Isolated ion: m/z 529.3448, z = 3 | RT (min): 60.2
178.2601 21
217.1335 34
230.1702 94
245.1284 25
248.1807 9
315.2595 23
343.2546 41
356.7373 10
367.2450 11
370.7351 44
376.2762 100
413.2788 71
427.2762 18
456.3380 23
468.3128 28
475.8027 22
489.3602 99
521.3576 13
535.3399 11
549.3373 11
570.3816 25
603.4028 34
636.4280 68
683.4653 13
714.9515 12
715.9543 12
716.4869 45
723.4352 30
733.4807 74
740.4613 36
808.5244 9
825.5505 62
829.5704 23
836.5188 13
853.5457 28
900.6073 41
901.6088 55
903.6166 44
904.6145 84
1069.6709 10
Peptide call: (tmt)-RVPTGLPFIK(tmt)
Certainty: confident
Alternatives: none in contention
Mods: a TMT 6/10/11-plex tag on the N-terminus and a TMT 6/10/11-plex tag on K10
Calculated mass: 1585.0121 Da
Mass error: +0.3 ppm
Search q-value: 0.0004
Fragment matches:
217.1335	internal PF-CO
230.1702	cleaved tag
245.1284	internal PF
367.2450	y4²⁺
370.7351	b5²⁺
376.2762	y1
427.2762	b6²⁺
468.3128	b2-NH3
475.8027	b7²⁺
489.3602	y2
549.3373	b8²⁺
636.4280	y3
723.4352	b5-NH3
733.4807	y4
740.4613	b5
825.5505	a6
836.5188	b6-NH3
853.5457	b6

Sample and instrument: The material is from Cricetulus griseus. Experimental condition: tmt channels: CHO-K1-IgG cells, CHL-YN-IgG cells, lung tissue (triplicates); fraction: 23. The digesting enzyme was trypsin. Fragment spectra were generated by HCD and measured on Orbitrap Fusion Lumos.